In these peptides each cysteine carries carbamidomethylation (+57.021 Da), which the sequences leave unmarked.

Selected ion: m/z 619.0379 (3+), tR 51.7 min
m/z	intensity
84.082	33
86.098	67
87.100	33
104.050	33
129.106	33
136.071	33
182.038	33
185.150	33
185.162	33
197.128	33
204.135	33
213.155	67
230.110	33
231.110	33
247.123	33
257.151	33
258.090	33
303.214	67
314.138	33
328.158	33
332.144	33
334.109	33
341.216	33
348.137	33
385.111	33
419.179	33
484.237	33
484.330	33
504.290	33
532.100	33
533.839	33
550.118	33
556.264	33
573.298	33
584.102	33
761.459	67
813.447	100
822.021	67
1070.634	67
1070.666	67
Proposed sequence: IVQLGHHPLVTLSEAIK, 40%; alternatively IVQLGHHPLVTLSEALK, 20%; alternatively another sequence or form, 40%
Ions assigned under the best match:
84.082	33	imm. K-17
86.098	67	imm. L/I
87.100	33	?
104.050	33	?
129.106	33	?
136.071	33	?
182.038	33	?
185.150	33	?
185.162	33	a2
197.128	33	?
204.135	33	?
213.155	67	?
230.110	33	?
231.110	33	?
247.123	33	?
257.151	33	?
258.090	33	?
303.214	67	?
314.138	33	?
328.158	33	?
332.144	33	?
334.109	33	?
341.216	33	b3
348.137	33	?
385.111	33	?
419.179	33	?
484.237	33	?
484.330	33	?
504.290	33	?
532.100	33	?
533.839	33	?
550.118	33	?
556.264	33	?
573.298	33	?
584.102	33	?
761.459	67	?
813.447	100	y15-17^2
822.021	67	?
1070.634	67	y10
1070.666	67	?

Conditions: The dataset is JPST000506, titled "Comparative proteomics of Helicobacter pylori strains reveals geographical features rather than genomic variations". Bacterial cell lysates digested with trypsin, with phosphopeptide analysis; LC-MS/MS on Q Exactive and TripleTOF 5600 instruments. The proteins were cleaved with trypsin.